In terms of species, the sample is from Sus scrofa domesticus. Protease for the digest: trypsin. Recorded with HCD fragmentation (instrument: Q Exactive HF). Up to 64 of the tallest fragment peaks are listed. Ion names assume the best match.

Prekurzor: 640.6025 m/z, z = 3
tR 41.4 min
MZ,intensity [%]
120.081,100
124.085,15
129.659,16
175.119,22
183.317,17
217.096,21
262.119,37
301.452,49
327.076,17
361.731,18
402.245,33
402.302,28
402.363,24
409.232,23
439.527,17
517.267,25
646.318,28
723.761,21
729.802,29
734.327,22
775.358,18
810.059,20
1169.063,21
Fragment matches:
175.119 y1
402.245 y4
517.267 y5
646.318 y6
775.358 y7
729.802 y13^2
262.119 b2
120.081 imm(F)
ID: FNAESQGC(cam)NHEEDAGVR (90%)
Error: -0.4 ppm
Stretches of unproven order: F1-N2, A3-E4, S5-H10, A14-V16